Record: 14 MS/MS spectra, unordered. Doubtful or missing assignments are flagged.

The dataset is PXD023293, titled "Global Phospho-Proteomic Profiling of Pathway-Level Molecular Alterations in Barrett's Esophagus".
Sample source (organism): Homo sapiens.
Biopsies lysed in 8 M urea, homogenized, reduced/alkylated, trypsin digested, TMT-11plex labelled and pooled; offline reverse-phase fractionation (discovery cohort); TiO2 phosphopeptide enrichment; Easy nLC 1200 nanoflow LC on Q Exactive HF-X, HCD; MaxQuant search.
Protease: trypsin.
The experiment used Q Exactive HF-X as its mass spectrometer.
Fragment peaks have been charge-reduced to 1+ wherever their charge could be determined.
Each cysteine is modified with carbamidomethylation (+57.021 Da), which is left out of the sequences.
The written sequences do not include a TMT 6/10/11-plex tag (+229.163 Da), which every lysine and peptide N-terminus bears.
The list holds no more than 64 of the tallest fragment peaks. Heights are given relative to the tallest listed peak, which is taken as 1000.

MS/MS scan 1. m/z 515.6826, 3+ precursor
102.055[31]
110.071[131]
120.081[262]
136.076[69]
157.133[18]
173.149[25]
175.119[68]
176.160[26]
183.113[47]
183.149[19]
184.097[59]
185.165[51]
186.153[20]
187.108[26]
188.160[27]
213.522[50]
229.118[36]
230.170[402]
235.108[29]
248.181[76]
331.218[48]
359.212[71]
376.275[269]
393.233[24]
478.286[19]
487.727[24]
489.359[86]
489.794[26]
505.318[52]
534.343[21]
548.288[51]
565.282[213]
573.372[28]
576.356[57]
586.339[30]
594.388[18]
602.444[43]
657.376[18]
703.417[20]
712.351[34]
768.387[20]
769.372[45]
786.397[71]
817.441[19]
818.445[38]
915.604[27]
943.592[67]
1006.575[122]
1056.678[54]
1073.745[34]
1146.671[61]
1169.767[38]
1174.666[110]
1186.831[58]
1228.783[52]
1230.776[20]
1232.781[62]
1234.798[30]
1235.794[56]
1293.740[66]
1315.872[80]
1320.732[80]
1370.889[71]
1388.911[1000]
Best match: EINKLLK
Conf.: very low, 30%
Also possible: ELNKILK [very low, 30%]; EINKILK [very low, 30%]
Labelled peaks for the leading candidate:
- Imm-E, 102.055
- whole tag, 230.170
- a1, 331.218
- b1, 359.212
- y1, 376.275
- y2, 489.359
- b3, 586.339
- y3, 602.444
- a4, 915.604
- b4, 943.592
- b5, 1056.678
- y5, 1073.745
- b6, 1169.767
- y6, 1186.831

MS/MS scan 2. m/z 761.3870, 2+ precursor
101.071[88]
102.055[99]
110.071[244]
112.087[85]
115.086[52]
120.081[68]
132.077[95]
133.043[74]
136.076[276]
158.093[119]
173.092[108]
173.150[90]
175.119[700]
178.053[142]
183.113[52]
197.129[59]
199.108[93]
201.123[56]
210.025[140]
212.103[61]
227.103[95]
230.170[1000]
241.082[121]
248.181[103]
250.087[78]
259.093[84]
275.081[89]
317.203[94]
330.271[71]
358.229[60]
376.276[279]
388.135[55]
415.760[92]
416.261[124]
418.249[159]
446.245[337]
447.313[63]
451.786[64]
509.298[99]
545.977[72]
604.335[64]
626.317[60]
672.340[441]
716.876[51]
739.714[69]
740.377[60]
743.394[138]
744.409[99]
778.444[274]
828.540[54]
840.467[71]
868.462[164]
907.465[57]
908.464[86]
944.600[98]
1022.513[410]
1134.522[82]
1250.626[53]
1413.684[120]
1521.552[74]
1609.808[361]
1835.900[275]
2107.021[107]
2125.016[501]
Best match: unassigned

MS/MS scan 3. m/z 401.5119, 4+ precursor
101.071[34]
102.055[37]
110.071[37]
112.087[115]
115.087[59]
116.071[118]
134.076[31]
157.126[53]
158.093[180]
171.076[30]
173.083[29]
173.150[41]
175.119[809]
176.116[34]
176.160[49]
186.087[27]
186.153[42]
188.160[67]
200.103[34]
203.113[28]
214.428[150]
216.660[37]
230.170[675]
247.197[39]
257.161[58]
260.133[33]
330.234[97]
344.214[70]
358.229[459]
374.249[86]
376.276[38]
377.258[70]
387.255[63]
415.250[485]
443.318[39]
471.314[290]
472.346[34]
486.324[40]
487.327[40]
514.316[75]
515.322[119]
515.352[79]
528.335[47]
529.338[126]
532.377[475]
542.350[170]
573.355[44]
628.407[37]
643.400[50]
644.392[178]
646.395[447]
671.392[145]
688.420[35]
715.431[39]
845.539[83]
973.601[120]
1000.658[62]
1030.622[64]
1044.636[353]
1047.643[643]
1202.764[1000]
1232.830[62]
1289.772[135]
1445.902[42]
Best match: unknown

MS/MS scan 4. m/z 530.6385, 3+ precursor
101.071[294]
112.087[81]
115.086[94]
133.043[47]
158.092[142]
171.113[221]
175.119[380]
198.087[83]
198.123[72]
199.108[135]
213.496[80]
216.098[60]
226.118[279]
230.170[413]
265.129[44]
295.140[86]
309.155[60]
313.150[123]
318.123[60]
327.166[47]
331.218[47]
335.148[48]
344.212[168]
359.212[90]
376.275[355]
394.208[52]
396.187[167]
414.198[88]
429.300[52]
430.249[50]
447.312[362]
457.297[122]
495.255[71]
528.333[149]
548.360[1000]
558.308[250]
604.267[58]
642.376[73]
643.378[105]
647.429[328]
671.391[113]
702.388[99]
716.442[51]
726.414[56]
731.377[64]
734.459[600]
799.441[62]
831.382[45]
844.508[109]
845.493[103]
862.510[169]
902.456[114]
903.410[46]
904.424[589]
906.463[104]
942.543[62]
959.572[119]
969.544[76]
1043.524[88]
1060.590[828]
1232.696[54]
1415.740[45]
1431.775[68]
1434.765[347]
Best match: no confident match

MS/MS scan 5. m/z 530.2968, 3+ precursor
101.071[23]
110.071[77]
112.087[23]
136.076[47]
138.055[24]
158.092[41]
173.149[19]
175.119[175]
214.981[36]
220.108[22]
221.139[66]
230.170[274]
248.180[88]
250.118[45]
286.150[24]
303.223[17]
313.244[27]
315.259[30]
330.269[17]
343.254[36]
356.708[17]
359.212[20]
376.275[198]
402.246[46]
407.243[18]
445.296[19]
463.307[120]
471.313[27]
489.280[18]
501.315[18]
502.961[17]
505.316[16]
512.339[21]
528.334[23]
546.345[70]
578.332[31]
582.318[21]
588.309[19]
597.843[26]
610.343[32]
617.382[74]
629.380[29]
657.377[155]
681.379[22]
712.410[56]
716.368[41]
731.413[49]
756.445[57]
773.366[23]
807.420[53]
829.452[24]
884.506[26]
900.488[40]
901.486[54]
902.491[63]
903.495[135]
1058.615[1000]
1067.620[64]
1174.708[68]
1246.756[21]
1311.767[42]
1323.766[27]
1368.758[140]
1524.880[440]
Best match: no reliable match

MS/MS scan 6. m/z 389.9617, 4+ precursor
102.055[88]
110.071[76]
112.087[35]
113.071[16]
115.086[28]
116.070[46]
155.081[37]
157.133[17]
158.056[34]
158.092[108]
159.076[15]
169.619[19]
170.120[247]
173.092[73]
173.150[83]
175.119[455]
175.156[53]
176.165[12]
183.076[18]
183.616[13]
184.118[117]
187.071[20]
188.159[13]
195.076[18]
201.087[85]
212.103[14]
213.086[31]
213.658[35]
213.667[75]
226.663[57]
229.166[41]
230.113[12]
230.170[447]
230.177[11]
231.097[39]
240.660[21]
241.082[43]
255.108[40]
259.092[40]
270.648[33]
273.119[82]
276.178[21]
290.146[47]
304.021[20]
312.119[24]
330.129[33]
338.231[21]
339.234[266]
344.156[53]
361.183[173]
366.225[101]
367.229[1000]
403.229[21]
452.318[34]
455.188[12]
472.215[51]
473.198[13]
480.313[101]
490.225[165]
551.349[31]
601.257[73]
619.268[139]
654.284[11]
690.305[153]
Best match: unassigned

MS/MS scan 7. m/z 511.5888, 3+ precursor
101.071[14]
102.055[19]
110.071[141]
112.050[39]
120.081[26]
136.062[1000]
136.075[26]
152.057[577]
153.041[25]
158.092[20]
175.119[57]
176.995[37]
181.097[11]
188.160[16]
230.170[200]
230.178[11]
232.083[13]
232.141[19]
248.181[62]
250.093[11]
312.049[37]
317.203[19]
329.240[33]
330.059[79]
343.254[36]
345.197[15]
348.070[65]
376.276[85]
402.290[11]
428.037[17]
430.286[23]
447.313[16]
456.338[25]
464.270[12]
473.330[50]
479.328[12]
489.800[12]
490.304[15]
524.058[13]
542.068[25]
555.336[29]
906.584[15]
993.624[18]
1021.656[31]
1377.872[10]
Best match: unassigned

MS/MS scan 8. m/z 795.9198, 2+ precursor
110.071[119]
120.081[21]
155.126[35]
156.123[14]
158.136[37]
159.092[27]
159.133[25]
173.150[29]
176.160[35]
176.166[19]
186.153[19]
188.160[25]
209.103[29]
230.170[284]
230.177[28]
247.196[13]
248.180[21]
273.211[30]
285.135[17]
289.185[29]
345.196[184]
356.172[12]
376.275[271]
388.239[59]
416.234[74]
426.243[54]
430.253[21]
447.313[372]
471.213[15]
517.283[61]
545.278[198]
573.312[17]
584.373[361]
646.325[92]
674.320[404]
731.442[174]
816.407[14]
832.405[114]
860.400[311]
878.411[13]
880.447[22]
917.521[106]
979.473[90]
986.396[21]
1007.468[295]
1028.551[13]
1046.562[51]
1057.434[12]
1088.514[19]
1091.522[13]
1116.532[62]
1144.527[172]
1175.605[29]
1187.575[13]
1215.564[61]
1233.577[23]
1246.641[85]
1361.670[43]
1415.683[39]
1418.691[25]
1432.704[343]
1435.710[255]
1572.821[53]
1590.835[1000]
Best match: no reliable match

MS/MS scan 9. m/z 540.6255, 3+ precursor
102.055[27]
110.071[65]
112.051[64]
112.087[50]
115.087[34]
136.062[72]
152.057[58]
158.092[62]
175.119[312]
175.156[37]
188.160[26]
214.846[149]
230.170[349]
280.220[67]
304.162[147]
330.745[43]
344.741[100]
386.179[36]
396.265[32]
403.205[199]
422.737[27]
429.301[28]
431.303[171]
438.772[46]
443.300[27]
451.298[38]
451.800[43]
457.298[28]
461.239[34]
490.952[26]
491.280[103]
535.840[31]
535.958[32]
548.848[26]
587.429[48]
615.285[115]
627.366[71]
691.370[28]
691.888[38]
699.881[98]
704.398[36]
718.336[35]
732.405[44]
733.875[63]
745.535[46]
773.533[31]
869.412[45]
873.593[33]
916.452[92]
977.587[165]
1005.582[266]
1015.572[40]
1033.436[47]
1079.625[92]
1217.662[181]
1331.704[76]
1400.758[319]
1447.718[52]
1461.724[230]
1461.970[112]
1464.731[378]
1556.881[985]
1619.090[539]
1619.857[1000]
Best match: KMTGEPDNNR
Conf.: medium, 70%
Also possible: other [very low, 30%]
Labelled peaks:
- Imm-E, 102.055
- Imm-R-NH3, 112.087
- y1-NH3, 158.092
- y1, 175.119
- whole tag, 230.170
- y3-NH3, 386.179
- y3, 403.205
- b4²⁺, 438.772
- b1, 587.429
- y5, 615.285
- a5, 977.587
- b5, 1005.582
- y9, 1033.436
- b7, 1217.662
- b8, 1331.704
- precursor, 1619.857

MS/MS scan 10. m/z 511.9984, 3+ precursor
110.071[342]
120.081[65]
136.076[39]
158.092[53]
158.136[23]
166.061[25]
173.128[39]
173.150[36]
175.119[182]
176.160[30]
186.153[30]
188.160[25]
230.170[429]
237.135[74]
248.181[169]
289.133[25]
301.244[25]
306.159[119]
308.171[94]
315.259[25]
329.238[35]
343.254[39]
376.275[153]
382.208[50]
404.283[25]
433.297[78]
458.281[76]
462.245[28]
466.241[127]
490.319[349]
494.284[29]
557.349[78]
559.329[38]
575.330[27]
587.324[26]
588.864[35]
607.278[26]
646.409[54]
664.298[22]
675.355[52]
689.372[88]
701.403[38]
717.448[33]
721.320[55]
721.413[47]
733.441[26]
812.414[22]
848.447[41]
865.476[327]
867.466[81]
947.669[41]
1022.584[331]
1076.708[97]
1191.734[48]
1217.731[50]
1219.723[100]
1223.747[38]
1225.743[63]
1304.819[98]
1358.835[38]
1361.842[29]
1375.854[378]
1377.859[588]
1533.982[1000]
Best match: not identified

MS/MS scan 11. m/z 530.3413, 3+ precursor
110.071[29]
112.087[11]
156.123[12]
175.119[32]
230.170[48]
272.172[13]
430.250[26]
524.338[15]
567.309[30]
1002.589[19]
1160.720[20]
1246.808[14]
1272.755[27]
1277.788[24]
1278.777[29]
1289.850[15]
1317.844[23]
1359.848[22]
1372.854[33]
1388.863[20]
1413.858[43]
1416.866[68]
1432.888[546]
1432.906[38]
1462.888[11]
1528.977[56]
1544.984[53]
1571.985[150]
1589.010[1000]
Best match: KSTGGKAPR
Conf.: fairly high, 90%
Also possible: none in contention
Molecular formula: C61[13C]12H128N17[15N]3O18; Calculated mass: 1588.0029 Da
Labelled peaks:
- Imm-R-NH3, 112.087
- y1, 175.119
- whole tag, 230.170
- y2, 272.172
- precursor-H2O³⁺, 524.338
- y8, 1002.589
- b6, 1246.808
- a7, 1289.850
- b7, 1317.844
- precursor, 1589.010

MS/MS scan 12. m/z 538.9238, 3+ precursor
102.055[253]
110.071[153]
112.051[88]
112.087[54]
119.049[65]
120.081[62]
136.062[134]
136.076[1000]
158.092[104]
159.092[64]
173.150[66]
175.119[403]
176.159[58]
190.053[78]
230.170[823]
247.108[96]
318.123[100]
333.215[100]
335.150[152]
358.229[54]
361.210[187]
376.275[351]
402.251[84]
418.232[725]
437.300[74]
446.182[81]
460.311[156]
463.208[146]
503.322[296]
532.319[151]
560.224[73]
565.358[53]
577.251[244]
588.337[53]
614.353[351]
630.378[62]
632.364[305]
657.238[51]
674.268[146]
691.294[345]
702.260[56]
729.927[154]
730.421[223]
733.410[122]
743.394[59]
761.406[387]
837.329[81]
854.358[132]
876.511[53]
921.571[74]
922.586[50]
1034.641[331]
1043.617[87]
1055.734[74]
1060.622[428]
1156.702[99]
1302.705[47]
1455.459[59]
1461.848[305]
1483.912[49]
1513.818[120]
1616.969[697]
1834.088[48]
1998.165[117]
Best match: MGITEYNNQCR
Conf.: high, 99%
Also possible: none in contention
Molecular formula: C63[13C]4H108N19[15N]O22S2; Calculated mass: 1613.7493 Da; Protein's organism: Homo sapiens
Labelled peaks:
- Imm-E, 102.055
- Imm-R-NH3, 112.087
- Imm-Y, 136.076
- y1-NH3, 158.092
- y1, 175.119
- whole tag, 230.170
- y2-NH3, 318.123
- a1, 333.215
- y2, 335.150
- b1, 361.210
- b2, 418.232
- y3-NH3, 446.182
- y3, 463.208
- a3, 503.322
- y4-NH3, 560.224
- y4, 577.251
- b4-H2O, 614.353
- b4, 632.364
- y5-NH3, 674.268
- y5, 691.294
- a5, 733.410
- b5-H2O, 743.394
- b5, 761.406
- y6-NH3, 837.329
- y6, 854.358

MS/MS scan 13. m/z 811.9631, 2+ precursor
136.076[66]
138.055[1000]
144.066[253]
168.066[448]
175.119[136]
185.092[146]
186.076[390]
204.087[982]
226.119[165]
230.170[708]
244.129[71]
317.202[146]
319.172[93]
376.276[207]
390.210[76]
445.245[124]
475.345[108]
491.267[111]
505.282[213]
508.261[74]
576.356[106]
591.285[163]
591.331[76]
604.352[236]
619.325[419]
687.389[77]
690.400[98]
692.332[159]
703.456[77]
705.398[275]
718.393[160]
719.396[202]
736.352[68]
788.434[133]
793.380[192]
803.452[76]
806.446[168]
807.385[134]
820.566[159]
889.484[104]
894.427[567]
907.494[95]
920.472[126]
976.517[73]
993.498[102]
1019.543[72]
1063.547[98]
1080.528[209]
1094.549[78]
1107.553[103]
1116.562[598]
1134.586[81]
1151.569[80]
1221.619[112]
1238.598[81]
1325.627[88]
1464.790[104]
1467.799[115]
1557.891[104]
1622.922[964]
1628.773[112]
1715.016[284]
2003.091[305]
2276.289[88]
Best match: SSSNMAIVEVK
Conf.: fairly high, 90%
Also possible: none in contention
Molecular formula: C64[13C]8H125N15[15N]2O22S; Calculated mass: 1621.9115 Da; Protein's organism: Homo sapiens
Labelled peaks:
- whole tag, 230.170
- b1, 317.202
- y1, 376.276
- y2, 475.345
- b3, 491.267
- y4, 703.456
- b5, 736.352
- precursor-NH3²⁺, 803.452
- b6, 807.385
- b7, 920.472
- b8, 1019.543
- precursor, 1622.922

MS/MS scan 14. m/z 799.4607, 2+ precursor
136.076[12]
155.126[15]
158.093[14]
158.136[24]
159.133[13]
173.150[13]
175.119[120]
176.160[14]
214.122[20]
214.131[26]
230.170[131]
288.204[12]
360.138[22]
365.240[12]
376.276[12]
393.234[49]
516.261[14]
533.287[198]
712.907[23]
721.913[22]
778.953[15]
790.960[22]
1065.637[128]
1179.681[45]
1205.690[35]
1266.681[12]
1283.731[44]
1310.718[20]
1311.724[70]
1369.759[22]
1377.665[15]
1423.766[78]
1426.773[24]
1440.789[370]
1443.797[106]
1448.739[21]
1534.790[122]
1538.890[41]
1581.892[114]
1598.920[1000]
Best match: YLKSDNMIR
Conf.: high, 99%
Also possible: none in contention
Molecular formula: C65[13C]8H122N16[15N]2O19S; Calculated mass: 1596.9063 Da; Protein's organism: Homo sapiens
Labelled peaks:
- Imm-Y, 136.076
- y1-NH3, 158.093
- y1, 175.119
- whole tag, 230.170
- y2, 288.204
- a1, 365.240
- b1, 393.234
- y4-NH3, 516.261
- y4, 533.287
- b5, 1065.637
- b6, 1179.681
- y8, 1205.690
- b7, 1310.718